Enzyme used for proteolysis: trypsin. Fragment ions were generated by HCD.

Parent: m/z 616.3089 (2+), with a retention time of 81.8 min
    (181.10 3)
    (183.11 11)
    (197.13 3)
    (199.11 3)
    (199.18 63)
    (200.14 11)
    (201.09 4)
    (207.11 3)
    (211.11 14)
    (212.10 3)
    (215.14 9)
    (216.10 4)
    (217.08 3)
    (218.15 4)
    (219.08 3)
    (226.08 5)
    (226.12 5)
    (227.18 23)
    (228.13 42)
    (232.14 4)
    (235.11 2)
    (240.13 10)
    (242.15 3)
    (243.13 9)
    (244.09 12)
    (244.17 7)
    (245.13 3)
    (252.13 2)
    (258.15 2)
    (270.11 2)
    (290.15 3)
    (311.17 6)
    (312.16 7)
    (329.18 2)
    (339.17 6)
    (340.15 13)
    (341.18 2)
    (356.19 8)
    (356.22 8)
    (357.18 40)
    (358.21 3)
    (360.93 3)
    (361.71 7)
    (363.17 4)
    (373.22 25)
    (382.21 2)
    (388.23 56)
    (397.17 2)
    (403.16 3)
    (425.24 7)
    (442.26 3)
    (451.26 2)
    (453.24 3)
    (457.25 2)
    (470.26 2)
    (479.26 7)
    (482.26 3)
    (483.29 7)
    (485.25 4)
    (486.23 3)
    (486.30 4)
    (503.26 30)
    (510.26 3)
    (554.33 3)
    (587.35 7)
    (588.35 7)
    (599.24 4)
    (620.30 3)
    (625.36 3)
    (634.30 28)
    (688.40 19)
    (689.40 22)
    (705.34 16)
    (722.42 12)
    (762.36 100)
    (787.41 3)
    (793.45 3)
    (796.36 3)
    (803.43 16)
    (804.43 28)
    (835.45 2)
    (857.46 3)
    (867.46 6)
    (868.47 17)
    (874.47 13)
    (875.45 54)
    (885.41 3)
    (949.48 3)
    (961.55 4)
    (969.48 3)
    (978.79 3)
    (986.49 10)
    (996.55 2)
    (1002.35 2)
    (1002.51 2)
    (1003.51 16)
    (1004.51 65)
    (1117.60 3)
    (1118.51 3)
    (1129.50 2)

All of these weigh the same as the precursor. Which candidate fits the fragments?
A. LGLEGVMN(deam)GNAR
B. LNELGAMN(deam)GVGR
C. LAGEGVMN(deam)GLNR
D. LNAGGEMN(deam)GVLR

(B)
The matched b and y ions number 3 for A, 9 for B, 3 for C and 3 for D.

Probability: 99%
Annotation: 200.14 a2+, 211.11 b2-NH3+, 215.14 internal-EL-CO, 216.10 internal-NE-CO, 226.08 internal-NE-H2O, 228.13 b2+, 232.14 y2+, 242.15 internal-LGA, 243.13 internal-EL, 244.09 internal-NE, 329.18 a3+, 339.17 b3-H2O+, 340.15 b3-NH3+, 357.18 b3+, 388.23 y4+, 442.26 a4+, 453.24 b4-NH3+, 470.26 b4+, 486.23 y5-NH3+, 503.26 y5+, 510.26 b5-NH3+, 634.30 y6+, 705.34 y7+, 762.36 y8+